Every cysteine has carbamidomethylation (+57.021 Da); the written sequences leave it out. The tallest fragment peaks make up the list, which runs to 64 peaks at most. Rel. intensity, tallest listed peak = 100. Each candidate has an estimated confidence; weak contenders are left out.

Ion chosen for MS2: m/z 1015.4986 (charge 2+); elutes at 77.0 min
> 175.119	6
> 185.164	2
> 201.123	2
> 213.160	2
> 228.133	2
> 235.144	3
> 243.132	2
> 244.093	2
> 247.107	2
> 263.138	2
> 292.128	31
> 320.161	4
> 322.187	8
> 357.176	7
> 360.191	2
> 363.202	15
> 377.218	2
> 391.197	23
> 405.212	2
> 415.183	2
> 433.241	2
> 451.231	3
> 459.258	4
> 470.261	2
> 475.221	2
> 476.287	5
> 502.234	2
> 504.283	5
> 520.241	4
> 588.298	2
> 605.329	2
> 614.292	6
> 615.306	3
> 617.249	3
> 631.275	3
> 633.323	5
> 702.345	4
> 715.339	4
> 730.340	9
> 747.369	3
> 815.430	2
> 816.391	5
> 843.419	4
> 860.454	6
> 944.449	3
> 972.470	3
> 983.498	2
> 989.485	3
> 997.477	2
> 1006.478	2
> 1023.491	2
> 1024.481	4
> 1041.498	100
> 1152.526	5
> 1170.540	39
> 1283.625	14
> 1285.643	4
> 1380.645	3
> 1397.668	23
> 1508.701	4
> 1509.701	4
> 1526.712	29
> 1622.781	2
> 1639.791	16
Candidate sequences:
* AGYVIENLEPQTTYEFR - secure
Modifications: none
Calculated mass: 2028.9793 Da
Residues the ladder does not order: A1-Y3
Peak assignments:
175.119,y1
322.187,y2
451.231,y3
614.292,y4
715.339,y5
816.391,y6
944.449,y7
1041.498,y8
1170.540,y9
1283.625,y10
1397.668,y11
1526.712,y12
1639.791,y13
292.128,b3
391.197,b4
504.283,b5
633.323,b6
747.369,b7
860.454,b8
989.485,b9
1023.491,y8-18
1024.481,y8-17
1152.526,y9-18
1380.645,y11-17
1508.701,y12-18
1622.781,y13-17
730.340,b7-17
843.419,b8-17
972.470,b9-17
363.202,a4
476.287,a5
605.329,a6
185.164,internal-VI-28
213.160,internal-VI
228.133,internal-NL
235.144,internal-YV-28
243.132,internal-IE
244.093,internal-EN
263.138,internal-YV
320.161,internal-GYV
357.176,internal-IEN
433.241,internal-GYVI
470.261,internal-IENL
1509.701,y12-18 13C

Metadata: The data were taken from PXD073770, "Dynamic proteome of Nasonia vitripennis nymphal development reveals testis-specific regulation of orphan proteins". Material from Nasonia vitripennis was analysed. The enzyme used for digestion was trypsin. Mass spectrometer used: Q Exactive HF.